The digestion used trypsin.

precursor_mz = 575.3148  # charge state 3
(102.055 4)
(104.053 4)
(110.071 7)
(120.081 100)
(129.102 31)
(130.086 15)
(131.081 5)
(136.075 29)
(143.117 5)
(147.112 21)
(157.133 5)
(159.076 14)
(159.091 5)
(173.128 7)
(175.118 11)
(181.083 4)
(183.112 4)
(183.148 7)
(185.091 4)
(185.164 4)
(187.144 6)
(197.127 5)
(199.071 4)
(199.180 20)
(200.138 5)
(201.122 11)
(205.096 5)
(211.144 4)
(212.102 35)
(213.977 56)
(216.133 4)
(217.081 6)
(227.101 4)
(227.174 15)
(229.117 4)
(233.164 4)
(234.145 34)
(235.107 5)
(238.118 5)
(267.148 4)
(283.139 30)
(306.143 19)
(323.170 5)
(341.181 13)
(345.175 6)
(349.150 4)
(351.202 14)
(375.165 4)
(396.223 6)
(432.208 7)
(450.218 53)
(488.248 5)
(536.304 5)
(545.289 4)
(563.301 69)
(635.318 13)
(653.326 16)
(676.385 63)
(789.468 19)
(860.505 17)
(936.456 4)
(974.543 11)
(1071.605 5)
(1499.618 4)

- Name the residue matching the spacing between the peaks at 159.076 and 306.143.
  Observed difference: 147.067. Matching residue: phenylalanine (F). Residue mass: 147.068.

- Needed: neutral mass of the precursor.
  1722.923 Da = 3 × (m/z − 1.00728).

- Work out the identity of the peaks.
  102.055 [E immonium]; 120.081 [F immonium]; 129.102 [y1-H2O]; 130.086 [y1-NH3]; 131.081 [a2]; 147.112 [y1]; 159.076 [b2]; 173.128 [int SL-CO]; 183.112 [int SL-H2O]; 183.148 [int LP-CO]; 199.071 [int SE-H2O]; 199.180 [int LI-CO]; 201.122 [int SL]; 205.096 [int GF]; 211.144 [int LP]; 212.102 [int PN]; 216.133 [y2-H2O]; 217.081 [int SE]; 227.174 [int LI]; 234.145 [y2]; 235.107 [int FS]; 283.139 [int PNA]; 306.143 [b3]; 345.175 [y3-H2O]; 396.223 [int LPNA]; 432.208 [y4-H2O]; 450.218 [y4]; 536.304 [y10^2]; 545.289 [y5-H2O]; 563.301 [y5]; 635.318 [b6-H2O]; 653.326 [b6]; 676.385 [y6]; 789.468 [y7]; 860.505 [y8]; 974.543 [y9]; 1071.605 [y10]

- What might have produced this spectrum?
  TGFFSLPNALILSESK - 99%